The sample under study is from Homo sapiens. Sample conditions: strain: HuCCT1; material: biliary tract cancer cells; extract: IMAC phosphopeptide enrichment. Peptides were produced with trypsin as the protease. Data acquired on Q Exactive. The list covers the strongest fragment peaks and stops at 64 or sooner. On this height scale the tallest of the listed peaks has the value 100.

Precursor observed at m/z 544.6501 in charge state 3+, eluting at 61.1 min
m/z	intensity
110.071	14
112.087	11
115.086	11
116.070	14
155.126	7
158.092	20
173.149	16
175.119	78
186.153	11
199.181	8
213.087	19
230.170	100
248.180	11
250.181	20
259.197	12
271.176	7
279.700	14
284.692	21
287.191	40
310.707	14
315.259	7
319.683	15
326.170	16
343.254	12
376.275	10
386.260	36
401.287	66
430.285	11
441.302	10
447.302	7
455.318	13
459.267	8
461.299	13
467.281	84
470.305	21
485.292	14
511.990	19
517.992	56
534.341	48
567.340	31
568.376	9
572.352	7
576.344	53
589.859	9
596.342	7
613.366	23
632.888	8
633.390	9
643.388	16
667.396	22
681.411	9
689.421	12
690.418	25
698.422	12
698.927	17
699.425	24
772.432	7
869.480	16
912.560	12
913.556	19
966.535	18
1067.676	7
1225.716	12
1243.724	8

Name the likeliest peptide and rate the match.
* (tmt)-GPT(ph)PK(tmt)PDLLR	0.95

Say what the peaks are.
112.09 R-17 immonium, 158.09 y1-17, 175.12 y1, 230.17 whole tag, 259.20 a1, 271.18 y2-17, 287.19 b1, 326.17 PDL internal, 401.29 y3, 461.30 b5-98^2+, 467.28 b3-98, 511.99 prec-98^3+, 534.34 y7^2+, 567.34 b7-98^2+, 596.34 y5-17, 613.37 y5, 667.40 PK(tmt)PD internal, 1067.68 y7

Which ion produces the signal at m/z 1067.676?
Ion y7 is the peak at m/z 1067.676: the last 7 residues (PKPDLLR), charge 1+.